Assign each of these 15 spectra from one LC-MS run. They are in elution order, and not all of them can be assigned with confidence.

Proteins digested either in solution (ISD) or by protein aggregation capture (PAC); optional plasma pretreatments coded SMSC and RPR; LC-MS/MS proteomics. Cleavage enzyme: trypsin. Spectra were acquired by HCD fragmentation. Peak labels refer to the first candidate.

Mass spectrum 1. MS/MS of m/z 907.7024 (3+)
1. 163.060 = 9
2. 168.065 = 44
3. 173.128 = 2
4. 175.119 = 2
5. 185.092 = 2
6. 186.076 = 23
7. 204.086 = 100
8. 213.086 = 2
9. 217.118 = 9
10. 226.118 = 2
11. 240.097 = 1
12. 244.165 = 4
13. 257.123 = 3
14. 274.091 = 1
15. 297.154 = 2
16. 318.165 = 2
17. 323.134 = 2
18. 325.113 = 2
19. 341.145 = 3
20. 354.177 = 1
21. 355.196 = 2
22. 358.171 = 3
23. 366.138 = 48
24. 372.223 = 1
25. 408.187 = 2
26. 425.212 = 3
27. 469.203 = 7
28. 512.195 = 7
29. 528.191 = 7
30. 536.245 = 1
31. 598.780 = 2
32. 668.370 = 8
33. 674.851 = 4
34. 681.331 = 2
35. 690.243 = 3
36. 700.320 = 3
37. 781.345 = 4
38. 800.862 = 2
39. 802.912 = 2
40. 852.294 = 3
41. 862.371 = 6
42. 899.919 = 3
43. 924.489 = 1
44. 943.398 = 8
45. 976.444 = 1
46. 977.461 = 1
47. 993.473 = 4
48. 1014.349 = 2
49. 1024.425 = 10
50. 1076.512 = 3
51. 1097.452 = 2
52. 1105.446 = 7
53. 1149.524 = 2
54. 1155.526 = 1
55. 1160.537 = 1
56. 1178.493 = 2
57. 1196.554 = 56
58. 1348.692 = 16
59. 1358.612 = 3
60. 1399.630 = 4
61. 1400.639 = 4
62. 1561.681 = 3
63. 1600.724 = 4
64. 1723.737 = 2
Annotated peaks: none made
Proposed peptides: no confident match

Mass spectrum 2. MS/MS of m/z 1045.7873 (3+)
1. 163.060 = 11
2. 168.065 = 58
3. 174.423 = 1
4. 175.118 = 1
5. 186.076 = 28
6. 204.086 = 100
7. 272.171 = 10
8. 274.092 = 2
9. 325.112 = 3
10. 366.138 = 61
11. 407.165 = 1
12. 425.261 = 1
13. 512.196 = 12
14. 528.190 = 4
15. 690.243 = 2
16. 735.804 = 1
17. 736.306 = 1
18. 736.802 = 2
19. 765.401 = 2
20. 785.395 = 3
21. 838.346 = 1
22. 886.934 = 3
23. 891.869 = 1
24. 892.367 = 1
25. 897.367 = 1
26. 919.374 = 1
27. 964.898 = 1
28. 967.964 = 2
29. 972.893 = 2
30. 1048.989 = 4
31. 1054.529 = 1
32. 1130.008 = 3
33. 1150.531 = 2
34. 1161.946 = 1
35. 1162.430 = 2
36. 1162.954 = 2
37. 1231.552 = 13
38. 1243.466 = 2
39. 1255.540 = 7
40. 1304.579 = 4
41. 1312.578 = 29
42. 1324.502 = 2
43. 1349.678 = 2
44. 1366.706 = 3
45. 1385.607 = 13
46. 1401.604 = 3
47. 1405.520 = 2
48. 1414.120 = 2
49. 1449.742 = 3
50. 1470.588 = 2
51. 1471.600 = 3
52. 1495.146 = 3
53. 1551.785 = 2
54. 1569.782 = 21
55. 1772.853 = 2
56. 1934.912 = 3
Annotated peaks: 175.118 -> y1, 425.261 -> y3, 765.401 -> y7, 1054.529 -> y10, 168.065 -> HexNAc-2H2O oxonium, 186.076 -> HexNAc-H2O oxonium, 204.086 -> HexNAc oxonium, 366.138 -> HexHexNAc oxonium, 512.196 -> HexHexNAcFuc oxonium, 528.190 -> Hex2HexNAc oxonium, 785.395 -> Y1^2+, 886.934 -> Y2^2+, 967.964 -> Y3^2+, 1048.989 -> Y4^2+, 1130.008 -> Y5^2+, 1366.706 -> Y0, 1569.782 -> Y1, 1772.853 -> Y2, 1934.912 -> Y3
Proposed peptides:
1. VVN(+1768.64)STTGPGEHLR, probability 90%
PTMs: an N-glycan of composition HexNAc4Hex5Fuc1 on N3
Precursor error: +0.2 ppm
Intensity explained: 69%
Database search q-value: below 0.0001

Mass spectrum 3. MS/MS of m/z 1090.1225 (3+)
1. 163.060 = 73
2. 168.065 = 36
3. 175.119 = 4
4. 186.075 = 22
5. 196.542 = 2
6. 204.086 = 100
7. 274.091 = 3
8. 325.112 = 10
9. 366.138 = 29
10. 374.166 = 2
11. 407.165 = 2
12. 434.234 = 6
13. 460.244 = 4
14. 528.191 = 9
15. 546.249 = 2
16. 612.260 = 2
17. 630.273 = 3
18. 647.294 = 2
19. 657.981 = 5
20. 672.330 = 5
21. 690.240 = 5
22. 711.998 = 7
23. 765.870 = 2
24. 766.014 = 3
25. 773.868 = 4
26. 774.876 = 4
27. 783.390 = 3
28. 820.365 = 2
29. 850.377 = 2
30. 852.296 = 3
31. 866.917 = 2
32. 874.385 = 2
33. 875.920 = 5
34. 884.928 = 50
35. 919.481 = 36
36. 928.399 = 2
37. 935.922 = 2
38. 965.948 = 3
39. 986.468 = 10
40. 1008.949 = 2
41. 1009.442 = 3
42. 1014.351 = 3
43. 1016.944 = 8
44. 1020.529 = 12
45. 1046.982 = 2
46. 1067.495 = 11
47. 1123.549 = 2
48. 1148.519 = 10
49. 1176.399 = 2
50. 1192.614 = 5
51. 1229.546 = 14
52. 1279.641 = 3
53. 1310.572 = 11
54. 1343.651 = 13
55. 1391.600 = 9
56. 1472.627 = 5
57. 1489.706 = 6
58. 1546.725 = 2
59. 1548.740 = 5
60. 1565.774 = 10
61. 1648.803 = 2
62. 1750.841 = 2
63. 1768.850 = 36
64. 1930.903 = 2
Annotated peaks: 175.119 -> y1, 434.234 -> y4, 919.481 -> y9, 460.244 -> y9^2+, 1020.529 -> y10, 1192.614 -> y12, 1279.641 -> y13, 374.166 -> b4, 546.249 -> b6, 647.294 -> b7, 630.273 -> b7-17, 168.065 -> HexNAc-2H2O oxonium, 186.075 -> HexNAc-H2O oxonium, 204.086 -> HexNAc oxonium, 366.138 -> HexHexNAc oxonium, 528.191 -> Hex2HexNAc oxonium, 657.981 -> Y2^3+, 711.998 -> Y3^3+, 766.014 -> Y4^3+, 783.390 -> Y0^2+, 884.928 -> Y1^2+, 986.468 -> Y2^2+, 1067.495 -> Y3^2+, 1148.519 -> Y4^2+, 1229.546 -> Y5^2+, 1565.774 -> Y0, 1768.850 -> Y1
Proposed peptides:
1. ATNSTATPSSTLGTTR carrying about 1703 Da of N-glycan of unsettled composition, probability 90%

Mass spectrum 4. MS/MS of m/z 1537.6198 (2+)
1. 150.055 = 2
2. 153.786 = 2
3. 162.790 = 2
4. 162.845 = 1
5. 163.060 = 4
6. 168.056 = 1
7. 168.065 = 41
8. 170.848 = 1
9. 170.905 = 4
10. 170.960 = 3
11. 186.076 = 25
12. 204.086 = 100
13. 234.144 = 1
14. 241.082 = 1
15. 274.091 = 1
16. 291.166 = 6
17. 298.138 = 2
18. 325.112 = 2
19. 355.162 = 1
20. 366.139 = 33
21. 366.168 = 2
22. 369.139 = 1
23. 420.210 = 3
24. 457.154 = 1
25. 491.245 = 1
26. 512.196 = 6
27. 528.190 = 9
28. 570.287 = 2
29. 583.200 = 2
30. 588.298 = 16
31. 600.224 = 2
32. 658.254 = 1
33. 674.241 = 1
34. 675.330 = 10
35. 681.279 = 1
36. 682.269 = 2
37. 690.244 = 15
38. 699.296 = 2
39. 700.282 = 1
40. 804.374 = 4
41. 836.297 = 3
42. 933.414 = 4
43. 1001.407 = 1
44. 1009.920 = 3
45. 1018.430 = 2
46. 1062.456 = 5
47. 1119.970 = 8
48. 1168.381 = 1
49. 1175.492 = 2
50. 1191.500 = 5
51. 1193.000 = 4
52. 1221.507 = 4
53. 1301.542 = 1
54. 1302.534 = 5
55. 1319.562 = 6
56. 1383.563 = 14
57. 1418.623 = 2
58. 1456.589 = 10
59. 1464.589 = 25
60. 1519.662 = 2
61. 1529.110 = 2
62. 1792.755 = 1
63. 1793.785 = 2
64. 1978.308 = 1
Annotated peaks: 234.144 -> y2, 291.166 -> y3, 420.210 -> y4, 491.245 -> y5, 588.298 -> y6, 675.330 -> y7, 804.374 -> y8, 933.414 -> y9, 1062.456 -> y10, 1191.500 -> y11, 1319.562 -> y12, 1418.623 -> y13, 1519.662 -> y14, 1792.755 -> y17, 570.287 -> y6-18, 1301.542 -> y12-18, 1302.534 -> y12-17, 600.224 -> b6-18, 699.296 -> b7-18, 700.282 -> b7-17, 168.065 -> HexNAc-2H2O oxonium, 186.076 -> HexNAc-H2O oxonium, 204.086 -> HexNAc oxonium, 366.139 -> HexHexNAc oxonium, 512.196 -> HexHexNAcFuc oxonium, 528.190 -> Hex2HexNAc oxonium, 1018.430 -> Y0^2+, 1119.970 -> Y1^2+, 1193.000 -> Y1+Fuc^2+, 1221.507 -> Y2^2+, 1383.563 -> Y4^2+, 1464.589 -> Y5^2+, 298.138 -> internal-PAE, 355.162 -> internal-PAEG
Proposed peptides:
1. EN(+1038.38)GTDTVQEEEESPAEGSK, probability 90%
PTMs: an N-glycan of composition HexNAc2Hex3Fuc1 on N2
Precursor error: -0.1 ppm
Intensity explained: 82%
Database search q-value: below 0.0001

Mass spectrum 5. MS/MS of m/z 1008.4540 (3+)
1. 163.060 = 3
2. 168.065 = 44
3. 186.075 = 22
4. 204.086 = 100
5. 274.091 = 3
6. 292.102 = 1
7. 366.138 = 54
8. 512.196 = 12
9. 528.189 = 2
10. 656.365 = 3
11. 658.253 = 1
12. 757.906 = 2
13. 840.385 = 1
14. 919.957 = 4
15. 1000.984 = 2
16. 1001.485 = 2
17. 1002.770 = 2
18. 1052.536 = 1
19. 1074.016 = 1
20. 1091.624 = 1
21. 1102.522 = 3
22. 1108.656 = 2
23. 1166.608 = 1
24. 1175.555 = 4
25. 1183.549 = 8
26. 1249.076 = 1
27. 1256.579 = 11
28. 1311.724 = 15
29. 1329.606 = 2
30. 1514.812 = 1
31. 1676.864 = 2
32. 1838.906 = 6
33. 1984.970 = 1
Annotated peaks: none made
Proposed peptides: unidentified

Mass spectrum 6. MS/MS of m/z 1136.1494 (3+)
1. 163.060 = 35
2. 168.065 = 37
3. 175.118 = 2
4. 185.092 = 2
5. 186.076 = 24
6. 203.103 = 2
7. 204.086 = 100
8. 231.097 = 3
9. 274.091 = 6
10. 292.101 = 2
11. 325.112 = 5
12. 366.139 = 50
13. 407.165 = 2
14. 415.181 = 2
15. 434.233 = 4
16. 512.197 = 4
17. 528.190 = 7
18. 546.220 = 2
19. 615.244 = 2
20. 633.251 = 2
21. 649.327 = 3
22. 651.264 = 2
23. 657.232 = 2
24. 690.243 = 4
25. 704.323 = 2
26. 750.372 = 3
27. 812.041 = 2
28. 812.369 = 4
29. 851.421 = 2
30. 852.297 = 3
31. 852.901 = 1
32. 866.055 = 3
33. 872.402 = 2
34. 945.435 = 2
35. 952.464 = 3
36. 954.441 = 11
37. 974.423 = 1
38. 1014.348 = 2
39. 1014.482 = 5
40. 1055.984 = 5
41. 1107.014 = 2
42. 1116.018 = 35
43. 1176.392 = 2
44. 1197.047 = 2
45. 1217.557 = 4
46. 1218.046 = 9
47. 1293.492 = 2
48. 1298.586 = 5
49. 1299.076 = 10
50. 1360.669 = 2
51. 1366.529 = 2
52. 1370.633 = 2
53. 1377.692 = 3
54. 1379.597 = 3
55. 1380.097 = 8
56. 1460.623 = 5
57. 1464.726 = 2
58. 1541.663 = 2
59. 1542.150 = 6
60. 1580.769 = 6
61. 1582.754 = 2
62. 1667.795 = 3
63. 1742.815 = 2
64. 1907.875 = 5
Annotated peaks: 175.118 -> y1, 434.233 -> y4, 649.327 -> y6, 750.372 -> y7, 851.421 -> y8, 952.464 -> y9, 1377.692 -> y13, 1464.726 -> y14, 231.097 -> b2, 651.264 -> b6, 1360.669 -> y13-17, 415.181 -> b4-18, 546.220 -> b5-18, 633.251 -> b6-18, 203.103 -> a2, 168.065 -> HexNAc-2H2O oxonium, 186.076 -> HexNAc-H2O oxonium, 204.086 -> HexNAc oxonium, 366.139 -> HexHexNAc oxonium, 528.190 -> Hex2HexNAc oxonium, 812.041 -> Y2^3+, 866.055 -> Y3^3+, 1014.482 -> Y0^2+, 1116.018 -> Y1^2+, 1217.557 -> Y2^2+, 1298.586 -> Y3^2+, 185.092 -> internal-SP, 812.369 -> Y2^3+ 13C
Proposed peptides:
1. TETTMSPLTNTTTSQGTTR plus an N-glycan near 1378 Da; its composition is open, probability 90%

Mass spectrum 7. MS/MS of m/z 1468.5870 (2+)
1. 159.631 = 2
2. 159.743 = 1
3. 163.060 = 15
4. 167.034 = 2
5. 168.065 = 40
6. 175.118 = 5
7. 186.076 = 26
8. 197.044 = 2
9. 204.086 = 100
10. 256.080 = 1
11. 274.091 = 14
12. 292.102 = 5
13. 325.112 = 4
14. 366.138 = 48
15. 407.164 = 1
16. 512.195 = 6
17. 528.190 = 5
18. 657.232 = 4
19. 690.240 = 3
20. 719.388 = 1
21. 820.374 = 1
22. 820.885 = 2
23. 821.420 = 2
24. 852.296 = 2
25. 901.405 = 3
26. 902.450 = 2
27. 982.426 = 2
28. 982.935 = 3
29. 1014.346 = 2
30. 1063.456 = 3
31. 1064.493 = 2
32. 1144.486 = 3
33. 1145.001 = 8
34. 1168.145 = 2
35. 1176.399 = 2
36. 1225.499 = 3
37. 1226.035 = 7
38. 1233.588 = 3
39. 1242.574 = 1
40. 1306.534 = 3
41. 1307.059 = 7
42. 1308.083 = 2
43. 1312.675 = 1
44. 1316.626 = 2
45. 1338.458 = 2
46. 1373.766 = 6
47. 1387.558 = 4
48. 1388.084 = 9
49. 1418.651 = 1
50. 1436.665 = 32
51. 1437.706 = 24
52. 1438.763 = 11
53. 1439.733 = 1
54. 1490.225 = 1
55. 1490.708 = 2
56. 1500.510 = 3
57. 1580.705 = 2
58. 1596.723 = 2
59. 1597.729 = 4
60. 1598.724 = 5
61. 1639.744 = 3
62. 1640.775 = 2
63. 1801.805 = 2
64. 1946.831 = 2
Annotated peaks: none made
Proposed peptides: none found

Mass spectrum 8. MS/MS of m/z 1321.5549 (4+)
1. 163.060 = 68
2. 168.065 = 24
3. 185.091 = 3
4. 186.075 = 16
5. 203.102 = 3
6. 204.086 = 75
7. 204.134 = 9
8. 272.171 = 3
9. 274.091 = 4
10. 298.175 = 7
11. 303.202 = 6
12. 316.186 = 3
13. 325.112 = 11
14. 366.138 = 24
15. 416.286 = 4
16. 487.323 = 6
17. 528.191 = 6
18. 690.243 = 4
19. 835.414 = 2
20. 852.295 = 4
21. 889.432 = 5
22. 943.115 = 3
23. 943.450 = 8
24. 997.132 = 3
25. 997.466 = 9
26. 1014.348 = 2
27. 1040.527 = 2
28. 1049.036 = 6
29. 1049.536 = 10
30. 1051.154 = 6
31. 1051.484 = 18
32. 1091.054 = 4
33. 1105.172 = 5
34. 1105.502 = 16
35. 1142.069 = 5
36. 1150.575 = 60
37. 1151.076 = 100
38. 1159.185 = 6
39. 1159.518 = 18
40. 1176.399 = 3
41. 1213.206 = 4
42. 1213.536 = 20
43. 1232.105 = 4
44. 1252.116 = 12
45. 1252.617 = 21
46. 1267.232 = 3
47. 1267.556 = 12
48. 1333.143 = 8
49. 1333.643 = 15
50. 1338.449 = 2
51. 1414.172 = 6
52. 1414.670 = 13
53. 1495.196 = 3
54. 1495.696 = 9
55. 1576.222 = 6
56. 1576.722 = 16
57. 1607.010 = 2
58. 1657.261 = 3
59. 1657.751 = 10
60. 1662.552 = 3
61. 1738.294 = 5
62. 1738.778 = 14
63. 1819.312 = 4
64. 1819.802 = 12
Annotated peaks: none made
Proposed peptides: unidentified

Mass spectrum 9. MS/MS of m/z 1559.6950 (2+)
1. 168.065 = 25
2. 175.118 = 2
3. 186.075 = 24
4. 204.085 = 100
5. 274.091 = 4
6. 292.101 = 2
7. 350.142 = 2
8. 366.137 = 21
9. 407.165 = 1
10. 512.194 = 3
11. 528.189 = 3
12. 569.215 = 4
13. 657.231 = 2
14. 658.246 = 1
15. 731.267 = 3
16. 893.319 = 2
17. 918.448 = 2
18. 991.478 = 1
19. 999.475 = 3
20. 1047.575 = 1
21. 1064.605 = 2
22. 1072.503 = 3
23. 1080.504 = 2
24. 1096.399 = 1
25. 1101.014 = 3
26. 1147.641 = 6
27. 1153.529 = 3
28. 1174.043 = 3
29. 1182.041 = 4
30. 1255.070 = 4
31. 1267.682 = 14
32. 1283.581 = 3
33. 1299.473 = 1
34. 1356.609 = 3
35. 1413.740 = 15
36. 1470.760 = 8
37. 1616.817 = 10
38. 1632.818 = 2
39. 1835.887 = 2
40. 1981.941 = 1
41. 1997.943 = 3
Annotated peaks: none made
Proposed peptides: no confident match

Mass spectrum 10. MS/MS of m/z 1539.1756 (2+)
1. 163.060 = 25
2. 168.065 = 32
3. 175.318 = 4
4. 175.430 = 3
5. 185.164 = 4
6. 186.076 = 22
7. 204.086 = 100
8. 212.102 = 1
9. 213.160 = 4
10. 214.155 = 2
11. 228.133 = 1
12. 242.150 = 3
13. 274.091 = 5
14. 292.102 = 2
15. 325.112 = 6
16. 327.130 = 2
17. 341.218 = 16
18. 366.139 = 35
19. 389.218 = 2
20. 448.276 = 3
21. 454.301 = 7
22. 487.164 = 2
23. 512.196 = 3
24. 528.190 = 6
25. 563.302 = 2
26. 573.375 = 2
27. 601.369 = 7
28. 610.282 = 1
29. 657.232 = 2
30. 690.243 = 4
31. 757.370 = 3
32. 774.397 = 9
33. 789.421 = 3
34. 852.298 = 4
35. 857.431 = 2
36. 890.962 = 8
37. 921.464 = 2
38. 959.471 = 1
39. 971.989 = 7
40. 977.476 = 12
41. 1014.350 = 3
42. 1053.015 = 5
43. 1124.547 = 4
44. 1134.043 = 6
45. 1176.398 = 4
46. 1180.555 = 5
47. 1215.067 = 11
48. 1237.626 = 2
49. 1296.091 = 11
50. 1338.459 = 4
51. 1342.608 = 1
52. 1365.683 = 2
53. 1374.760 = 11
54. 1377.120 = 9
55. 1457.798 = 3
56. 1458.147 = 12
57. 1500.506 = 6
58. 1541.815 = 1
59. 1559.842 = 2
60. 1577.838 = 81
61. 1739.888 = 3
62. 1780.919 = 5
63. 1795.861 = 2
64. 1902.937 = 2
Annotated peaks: 448.276 -> y4, 563.302 -> y5, 774.397 -> y7, 921.464 -> y8, 213.160 -> b2, 341.218 -> b3, 454.301 -> b4, 601.369 -> b5, 757.370 -> y7-17, 185.164 -> a2, 573.375 -> a5, 168.065 -> HexNAc-2H2O oxonium, 186.076 -> HexNAc-H2O oxonium, 204.086 -> HexNAc oxonium, 366.139 -> HexHexNAc oxonium, 528.190 -> Hex2HexNAc oxonium, 789.421 -> Y1^2+, 890.962 -> Y2^2+, 971.989 -> Y3^2+, 1053.015 -> Y4^2+, 1134.043 -> Y5^2+, 1374.760 -> Y0, 1577.838 -> Y1, 1780.919 -> Y2, 212.102 -> internal-PN, 214.155 -> internal-QL-28, 228.133 -> internal-VQ, 242.150 -> internal-QL, 327.130 -> internal-PND, 389.218 -> internal-QLF
Proposed peptides:
1. LVQLFPNDTSLK with an N-glycan of about 1703 Da, composition not settled, probability 90%

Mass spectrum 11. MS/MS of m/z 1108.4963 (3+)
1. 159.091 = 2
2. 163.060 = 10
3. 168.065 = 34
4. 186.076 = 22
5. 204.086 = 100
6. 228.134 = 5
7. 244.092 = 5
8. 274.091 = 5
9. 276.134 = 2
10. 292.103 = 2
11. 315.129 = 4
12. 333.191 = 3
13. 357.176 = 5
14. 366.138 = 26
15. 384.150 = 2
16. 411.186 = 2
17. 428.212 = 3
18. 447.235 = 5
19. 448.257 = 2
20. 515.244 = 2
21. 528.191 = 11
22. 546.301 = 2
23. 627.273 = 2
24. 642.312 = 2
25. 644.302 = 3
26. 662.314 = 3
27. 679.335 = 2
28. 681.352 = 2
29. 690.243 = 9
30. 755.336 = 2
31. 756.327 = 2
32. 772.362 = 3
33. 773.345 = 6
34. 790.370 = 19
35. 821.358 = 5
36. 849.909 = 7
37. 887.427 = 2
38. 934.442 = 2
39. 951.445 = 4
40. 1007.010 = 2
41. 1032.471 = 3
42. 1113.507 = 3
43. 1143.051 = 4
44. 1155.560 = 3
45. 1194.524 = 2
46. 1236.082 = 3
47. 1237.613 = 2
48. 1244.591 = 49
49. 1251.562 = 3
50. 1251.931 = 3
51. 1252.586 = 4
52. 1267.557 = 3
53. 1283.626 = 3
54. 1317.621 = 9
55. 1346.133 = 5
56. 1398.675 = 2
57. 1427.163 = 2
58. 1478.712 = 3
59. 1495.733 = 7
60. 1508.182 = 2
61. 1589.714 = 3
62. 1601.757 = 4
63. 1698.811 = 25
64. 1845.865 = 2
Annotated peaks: 333.191 -> y2, 447.235 -> y3, 546.301 -> y4, 821.358 -> y6, 411.186 -> y6^2+, 934.442 -> y7, 1398.675 -> y12, 1495.733 -> y13, 228.134 -> b2, 357.176 -> b3, 428.212 -> b4, 515.244 -> b5, 662.314 -> b6, 790.370 -> b7, 887.427 -> b8, 1237.613 -> b12, 1283.626 -> y11-18, 642.312 -> y11-18^2+, 1478.712 -> y13-17, 644.302 -> b6-18, 772.362 -> b7-18, 773.345 -> b7-17, 168.065 -> HexNAc-2H2O oxonium, 186.076 -> HexNAc-H2O oxonium, 204.086 -> HexNAc oxonium, 366.138 -> HexHexNAc oxonium, 528.191 -> Hex2HexNAc oxonium, 1143.051 -> Y0^2+, 1244.591 -> Y1^2+, 1317.621 -> Y1+Fuc^2+, 1346.133 -> Y2^2+, 1427.163 -> Y3^2+, 1508.182 -> Y4^2+, 244.092 -> internal-NE, 276.134 -> internal-FQ, 315.129 -> internal-NEA, 448.257 -> internal-PPPGV, 159.091 -> W immonium
Proposed peptides:
1. LNEASFQPPPGVNIC(+57.02)DVNWK carrying about 1038 Da of N-glycan of unsettled composition, probability 90%

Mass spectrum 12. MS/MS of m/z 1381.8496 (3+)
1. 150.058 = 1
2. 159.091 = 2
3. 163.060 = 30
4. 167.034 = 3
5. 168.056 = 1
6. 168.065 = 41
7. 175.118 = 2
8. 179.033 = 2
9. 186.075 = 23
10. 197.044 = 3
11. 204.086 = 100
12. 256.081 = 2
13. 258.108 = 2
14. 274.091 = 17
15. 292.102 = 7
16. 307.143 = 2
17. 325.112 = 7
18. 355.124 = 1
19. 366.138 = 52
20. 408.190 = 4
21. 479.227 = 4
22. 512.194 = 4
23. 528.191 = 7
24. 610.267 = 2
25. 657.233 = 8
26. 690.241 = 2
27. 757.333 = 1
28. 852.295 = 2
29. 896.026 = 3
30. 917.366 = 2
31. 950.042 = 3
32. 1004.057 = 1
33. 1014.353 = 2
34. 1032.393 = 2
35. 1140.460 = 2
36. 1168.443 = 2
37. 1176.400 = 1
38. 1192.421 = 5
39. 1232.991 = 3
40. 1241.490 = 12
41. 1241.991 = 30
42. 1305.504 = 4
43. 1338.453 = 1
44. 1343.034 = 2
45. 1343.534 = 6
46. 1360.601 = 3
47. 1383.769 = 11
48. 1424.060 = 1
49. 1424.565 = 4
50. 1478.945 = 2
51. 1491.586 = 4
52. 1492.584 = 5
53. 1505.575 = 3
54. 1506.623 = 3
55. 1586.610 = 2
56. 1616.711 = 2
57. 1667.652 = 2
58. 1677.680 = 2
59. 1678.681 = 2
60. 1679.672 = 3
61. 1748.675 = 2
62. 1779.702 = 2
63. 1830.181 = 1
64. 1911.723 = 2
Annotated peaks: 307.143 -> y2, 408.190 -> y3, 479.227 -> y4, 610.267 -> y5, 757.333 -> y6, 917.366 -> y7, 1032.393 -> y8, 1192.421 -> y9, 1305.504 -> y10, 1491.586 -> y11, 258.108 -> b2, 355.124 -> b3-17, 168.065 -> HexNAc-2H2O oxonium, 186.075 -> HexNAc-H2O oxonium, 204.086 -> HexNAc oxonium, 366.138 -> HexHexNAc oxonium, 528.191 -> Hex2HexNAc oxonium, 1241.490 -> Y1^2+, 1343.034 -> Y2^2+, 1424.060 -> Y3^2+, 159.091 -> W immonium, 1241.991 -> Y1^2+ 13C, 1343.534 -> Y2^2+ 13C, 1424.565 -> Y3^2+ 13C, 1492.584 -> y11 13C
Proposed peptides:
1. QENETWWLC(+57.02)DC(+57.02)FMATC(+57.02)K with an N-glycan of about 1865 Da, composition not settled, probability 90%

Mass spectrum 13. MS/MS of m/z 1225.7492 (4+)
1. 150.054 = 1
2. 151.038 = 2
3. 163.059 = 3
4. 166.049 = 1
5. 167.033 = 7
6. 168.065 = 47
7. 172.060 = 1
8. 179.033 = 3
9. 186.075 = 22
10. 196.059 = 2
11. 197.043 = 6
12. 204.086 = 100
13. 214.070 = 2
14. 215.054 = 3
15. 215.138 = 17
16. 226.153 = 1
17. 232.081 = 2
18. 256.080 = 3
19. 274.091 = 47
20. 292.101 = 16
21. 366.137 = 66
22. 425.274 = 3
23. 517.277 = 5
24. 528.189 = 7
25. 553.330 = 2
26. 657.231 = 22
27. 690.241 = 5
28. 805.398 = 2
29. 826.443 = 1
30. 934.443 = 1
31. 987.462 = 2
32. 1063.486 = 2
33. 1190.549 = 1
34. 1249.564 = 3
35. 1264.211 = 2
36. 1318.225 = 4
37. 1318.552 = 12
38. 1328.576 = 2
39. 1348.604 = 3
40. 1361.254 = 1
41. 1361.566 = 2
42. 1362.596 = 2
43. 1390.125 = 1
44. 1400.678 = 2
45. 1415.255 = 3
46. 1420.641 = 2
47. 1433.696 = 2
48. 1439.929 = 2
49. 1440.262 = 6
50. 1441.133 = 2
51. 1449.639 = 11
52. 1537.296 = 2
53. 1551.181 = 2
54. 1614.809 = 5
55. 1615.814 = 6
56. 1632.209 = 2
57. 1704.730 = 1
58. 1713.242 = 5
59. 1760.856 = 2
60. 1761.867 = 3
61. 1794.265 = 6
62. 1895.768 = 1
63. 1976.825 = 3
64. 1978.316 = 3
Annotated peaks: 517.277 -> y4, 805.398 -> y6, 934.443 -> y7, 1063.486 -> y8, 1249.564 -> y9, 1433.696 -> y11, 215.138 -> a2, 168.065 -> HexNAc-2H2O oxonium, 186.075 -> HexNAc-H2O oxonium, 204.086 -> HexNAc oxonium, 274.091 -> NeuAc-H2O oxonium, 292.101 -> NeuAc oxonium, 366.137 -> HexHexNAc oxonium, 528.189 -> Hex2HexNAc oxonium, 657.231 -> HexHexNAcNeuAc oxonium, 1449.639 -> Y1^2+, 1551.181 -> Y2^2+, 1632.209 -> Y3^2+, 1713.242 -> Y4^2+, 1794.265 -> Y5^2+, 226.153 -> internal-KP
Proposed peptides:
1. ELPGVC(+57.02)N(+2204.77)ETMMALWEEC(+57.02)KPC(+57.02)LK, probability 90%
PTMs: carbamidomethylation on C6, an N-glycan of composition HexNAc4Hex5NeuAc2 on N7, carbamidomethylation on C17 and carbamidomethylation on C20
Precursor error: -0.6 ppm
Intensity explained: 75%
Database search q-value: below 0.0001

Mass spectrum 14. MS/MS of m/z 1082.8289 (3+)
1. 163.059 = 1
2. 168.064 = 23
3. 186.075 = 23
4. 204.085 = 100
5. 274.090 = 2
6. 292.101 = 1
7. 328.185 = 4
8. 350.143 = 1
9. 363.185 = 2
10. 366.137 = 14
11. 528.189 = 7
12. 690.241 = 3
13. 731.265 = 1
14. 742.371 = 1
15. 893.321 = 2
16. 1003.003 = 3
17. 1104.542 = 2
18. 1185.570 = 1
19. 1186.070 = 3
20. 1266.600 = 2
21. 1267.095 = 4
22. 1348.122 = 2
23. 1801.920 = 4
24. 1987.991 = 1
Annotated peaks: 363.185 -> y3, 328.185 -> b3, 742.371 -> b6, 168.064 -> HexNAc-2H2O oxonium, 186.075 -> HexNAc-H2O oxonium, 204.085 -> HexNAc oxonium, 366.137 -> HexHexNAc oxonium, 528.189 -> Hex2HexNAc oxonium, 1003.003 -> Y1^2+, 1104.542 -> Y2^2+, 1185.570 -> Y3^2+, 1266.600 -> Y4^2+, 1801.920 -> Y0, 1186.070 -> Y3^2+ 13C, 1267.095 -> Y4^2+ 13C
Proposed peptides:
1. VIDLWDLAQSANLTDK, glycosylated (about 1445 Da of glycan, composition uncertain), probability 90%

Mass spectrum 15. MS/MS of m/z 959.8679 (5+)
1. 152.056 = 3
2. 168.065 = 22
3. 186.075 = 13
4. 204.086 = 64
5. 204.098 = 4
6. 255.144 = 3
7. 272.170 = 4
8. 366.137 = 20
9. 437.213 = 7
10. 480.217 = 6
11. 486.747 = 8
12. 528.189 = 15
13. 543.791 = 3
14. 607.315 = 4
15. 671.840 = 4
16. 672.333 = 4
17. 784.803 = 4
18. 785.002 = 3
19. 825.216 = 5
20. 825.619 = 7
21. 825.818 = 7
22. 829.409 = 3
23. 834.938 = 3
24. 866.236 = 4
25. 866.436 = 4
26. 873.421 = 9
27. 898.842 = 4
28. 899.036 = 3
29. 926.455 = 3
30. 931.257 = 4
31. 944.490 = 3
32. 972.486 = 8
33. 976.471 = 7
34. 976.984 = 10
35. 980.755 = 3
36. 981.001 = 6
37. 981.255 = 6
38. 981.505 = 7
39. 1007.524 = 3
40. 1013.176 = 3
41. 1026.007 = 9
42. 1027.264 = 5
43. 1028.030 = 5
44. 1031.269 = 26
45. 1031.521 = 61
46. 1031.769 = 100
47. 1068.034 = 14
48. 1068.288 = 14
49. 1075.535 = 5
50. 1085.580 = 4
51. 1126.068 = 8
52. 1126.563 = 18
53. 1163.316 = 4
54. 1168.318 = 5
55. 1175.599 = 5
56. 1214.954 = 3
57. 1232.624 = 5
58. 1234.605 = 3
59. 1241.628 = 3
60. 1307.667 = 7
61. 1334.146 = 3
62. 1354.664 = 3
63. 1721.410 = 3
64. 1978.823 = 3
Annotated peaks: none made
Proposed peptides: unknown